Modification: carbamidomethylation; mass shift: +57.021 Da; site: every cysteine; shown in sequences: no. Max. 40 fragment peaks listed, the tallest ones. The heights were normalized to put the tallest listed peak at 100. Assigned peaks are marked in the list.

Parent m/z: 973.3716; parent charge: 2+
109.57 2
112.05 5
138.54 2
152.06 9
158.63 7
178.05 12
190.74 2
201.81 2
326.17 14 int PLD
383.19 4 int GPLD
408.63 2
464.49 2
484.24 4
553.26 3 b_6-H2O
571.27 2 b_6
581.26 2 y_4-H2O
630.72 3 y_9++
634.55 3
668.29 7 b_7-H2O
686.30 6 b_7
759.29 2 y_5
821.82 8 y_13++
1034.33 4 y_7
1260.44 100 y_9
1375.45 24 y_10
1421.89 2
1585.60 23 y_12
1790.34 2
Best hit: SDTGPLDPECDCYTCR (high, 90%)
Mods: only the fixed ones; Formula: C76H116N22O32S3; Theoretical neutral mass: 1944.7288 Da; Mass error: -0.1 ppm; Matched intensity: 79%; Bonds covered: 6 of 15; Protein: Queuine tRNA-ribosyltransferase (tgt, P0A849); Location: 293-308; Neutral mass: 1944.729 Da; Stretches of unproven order: S1-T3, P5-L6, P8-E9, C10-D11, C12-R16

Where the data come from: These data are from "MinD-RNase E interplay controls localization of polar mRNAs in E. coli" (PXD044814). The specimen is from Escherichia coli. Experimental condition: strain: chi1488 (minicell-producing); material: minicells (cell poles); extract: anti-GFP pull-down of MS2-GFP-bound RNA, on-bead tryptic digest. Protease: trypsin. Acquired on Q Exactive Plus. Charge deconvolution was applied to those fragments whose charge was readable.